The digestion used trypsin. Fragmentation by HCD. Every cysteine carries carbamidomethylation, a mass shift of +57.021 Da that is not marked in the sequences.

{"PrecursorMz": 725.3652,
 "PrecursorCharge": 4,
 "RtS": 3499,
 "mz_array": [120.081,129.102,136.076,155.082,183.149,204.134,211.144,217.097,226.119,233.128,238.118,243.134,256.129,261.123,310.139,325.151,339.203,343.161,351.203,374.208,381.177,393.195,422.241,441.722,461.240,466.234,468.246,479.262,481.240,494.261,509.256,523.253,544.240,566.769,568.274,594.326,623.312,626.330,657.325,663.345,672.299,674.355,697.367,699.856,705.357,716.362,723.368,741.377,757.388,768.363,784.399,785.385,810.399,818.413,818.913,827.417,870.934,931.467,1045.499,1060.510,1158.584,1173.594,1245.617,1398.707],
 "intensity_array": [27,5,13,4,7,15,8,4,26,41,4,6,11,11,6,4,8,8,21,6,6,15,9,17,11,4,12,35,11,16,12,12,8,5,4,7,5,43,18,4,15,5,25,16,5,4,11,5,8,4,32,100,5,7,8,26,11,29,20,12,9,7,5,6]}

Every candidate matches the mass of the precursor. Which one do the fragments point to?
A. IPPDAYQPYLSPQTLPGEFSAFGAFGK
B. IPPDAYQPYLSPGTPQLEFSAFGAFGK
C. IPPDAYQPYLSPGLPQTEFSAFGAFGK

Answer: B, IPPDAYQPYLSPGTPQLEFSAFGAFGK. Matched ions (b and y): 19 for A, 22 for B and 19 for C.

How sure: very high, 98%
Peak identities: 785.39 [b(7)], 626.33 [y(6)], 233.13 [int(PY-28)], 479.26 [y(5)], 784.40 [y(8)], 931.47 [y(9)], 120.08 [immonium F], 226.12 [int(QP)], 827.42 [y(16)^2], 697.37 [y(7)], 351.20 [y(3)], 1045.50 [b(9)], 657.33 [b(6)], 699.86 [y(13)^2], 494.26 [b(5)], 672.30 [int(PPDAYQ)], 204.13 [y(2)], 136.08 [immonium Y], 468.25 [int(PQLE)], 1060.51 [y(10)], 261.12 [int(PY)], 461.24 [int(PYLS)], 256.13 [int(PGT)], 870.93 [y(17)^2], 481.24 [int(PGTPQ)], 422.24 [y(4)], 1158.58 [b(10)], 339.20 [int(PQL)], 757.39 [a(7)], 343.16 [int(SPGT)], 544.24 [int(PPDAY)], 211.14 [b(2)], 818.91 [y(16)-18^2 M+1], 183.15 [a(2)], 594.33 [int(PGTPQL)], 1173.59 [y(11)], 818.41 [y(16)-18^2], 381.18 [int(PPDA)], 1398.71 [y(13)], 374.21 [int(PYL)], 243.13 [int(LE)], 310.14 [int(PPD)], 1245.62 [b(11)], 741.38 [y(14)-18^2], 129.10 [y(1)-18], 155.08 [int(PG)], 768.36 [b(7)-17], 466.23 [y(9)^2], 238.12 [int(PGT-18)]